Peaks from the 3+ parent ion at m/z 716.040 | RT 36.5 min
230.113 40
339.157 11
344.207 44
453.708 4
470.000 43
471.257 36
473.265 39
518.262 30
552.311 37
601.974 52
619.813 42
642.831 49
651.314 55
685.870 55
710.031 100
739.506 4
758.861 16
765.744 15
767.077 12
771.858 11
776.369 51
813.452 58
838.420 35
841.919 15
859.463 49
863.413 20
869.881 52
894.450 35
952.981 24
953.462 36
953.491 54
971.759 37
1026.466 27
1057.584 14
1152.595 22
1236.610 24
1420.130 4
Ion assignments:
mz,ion
471.257,b4
518.262,internal PIYSG
552.311,b10-NH3++
601.974,y16+++
685.870,b12++
710.031,prec-H2O+++
776.369,y7
813.452,b15++
838.420,y15++
863.413,y8
952.981,y17++
953.491,y17++ isotope
1026.466,y9
1236.610,y11
Proposed sequence: LQTQPVDKPIYSGVVDC(cam)AR
Estimated probability: 0.90
Modified residues: carbamidomethylation on C17
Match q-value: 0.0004
From protein: Mitochondrial carrier protein (CHLRE_06g295400v5, A0A2K3DQJ3)
Location: 49-67
Organism: Chlamydomonas reinhardtii

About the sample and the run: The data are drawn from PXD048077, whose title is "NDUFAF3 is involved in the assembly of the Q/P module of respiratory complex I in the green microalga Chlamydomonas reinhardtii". Origin (species): Chlamydomonas reinhardtii. Recorded for this sample: material: purified mitochondria; extract: immunoprecipitation eluate. Proteins were digested with trypsin. Acquired on Q Exactive.